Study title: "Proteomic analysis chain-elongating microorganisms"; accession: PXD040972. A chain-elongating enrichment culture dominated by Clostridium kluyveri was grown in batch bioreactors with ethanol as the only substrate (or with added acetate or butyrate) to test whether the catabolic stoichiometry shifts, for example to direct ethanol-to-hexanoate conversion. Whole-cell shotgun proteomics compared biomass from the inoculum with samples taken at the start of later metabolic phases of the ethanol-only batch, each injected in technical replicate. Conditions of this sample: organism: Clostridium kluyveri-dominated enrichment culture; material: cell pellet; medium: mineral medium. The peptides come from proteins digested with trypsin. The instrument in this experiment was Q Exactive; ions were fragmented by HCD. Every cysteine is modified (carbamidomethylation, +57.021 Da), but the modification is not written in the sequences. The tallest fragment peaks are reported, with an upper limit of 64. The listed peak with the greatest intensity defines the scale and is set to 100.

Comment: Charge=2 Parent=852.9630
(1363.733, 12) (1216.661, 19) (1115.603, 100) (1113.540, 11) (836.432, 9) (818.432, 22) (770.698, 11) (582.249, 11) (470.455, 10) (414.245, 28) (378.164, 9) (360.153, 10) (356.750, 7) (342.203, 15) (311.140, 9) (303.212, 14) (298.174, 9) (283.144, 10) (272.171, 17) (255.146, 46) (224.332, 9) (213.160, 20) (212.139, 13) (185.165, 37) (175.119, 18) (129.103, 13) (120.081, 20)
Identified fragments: 120.081 imm. F, 175.119 y1, 185.165 a2, 213.160 b2, 298.174 int(PSI), 303.212 y2, 342.203 b3, 360.153 int(EFT-H2O), 378.164 int(EFT), 414.245 y3-H2O, 818.432 y7, 1115.603 y10, 1216.661 y11, 1363.733 y12
Peptide candidates:
1) VIEFTPSIALSDEKR (99%)
Modified residues: none | Chemical formula: C76H125N19O25 | Calculated mass: 1703.9094 Da | Precursor error: +1.2 ppm | Bond coverage: 7 of 14 | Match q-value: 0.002 | Order not fixed by the main ion series: V1-I2, P6-I8, A9-E13